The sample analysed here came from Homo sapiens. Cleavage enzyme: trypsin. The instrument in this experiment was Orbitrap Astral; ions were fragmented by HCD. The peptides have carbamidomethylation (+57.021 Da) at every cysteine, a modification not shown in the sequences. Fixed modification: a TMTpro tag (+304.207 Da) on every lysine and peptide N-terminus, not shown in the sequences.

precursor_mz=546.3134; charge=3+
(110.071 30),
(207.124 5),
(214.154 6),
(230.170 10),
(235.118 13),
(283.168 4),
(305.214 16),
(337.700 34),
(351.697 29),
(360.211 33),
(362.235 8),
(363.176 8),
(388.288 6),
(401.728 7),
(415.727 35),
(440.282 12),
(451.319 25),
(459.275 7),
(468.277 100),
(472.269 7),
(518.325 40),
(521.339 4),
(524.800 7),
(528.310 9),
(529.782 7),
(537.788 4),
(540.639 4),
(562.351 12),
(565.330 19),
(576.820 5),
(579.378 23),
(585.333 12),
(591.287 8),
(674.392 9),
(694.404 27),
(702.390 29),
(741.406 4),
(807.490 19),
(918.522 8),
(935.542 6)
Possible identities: {"YPHQLDQK": "high, 99%"}
Matched intensity: 73% | Bond coverage: 7 of 7 | Species: Homo sapiens | Measured neutral mass: 1635.918 Da
Assignments: 468.277 is b(1) | 415.727 is b(4)^2 | 110.071 is imm H | 702.390 is b(3) | 351.697 is b(3)^2 | 694.404 is y(3) | 451.319 is y(1) | 579.378 is y(2) | 565.330 is b(2) | 807.490 is y(4) | 305.214 is intact tag | 235.118 is internal-PH | 440.282 is a(1) | 585.333 is y(7)^2 | 562.351 is y(2)-NH3 | 674.392 is a(3) | 918.522 is y(5)-NH3 | 591.287 is internal-PHQLD | 363.176 is internal-PHQ | 459.275 is y(5)-H2O^2 | 472.269 is b(5)^2 | 529.782 is b(6)^2 | 935.542 is y(5) | 576.820 is y(7)-NH3^2 | 207.124 is internal-PH-CO | 540.639 is p-NH3^3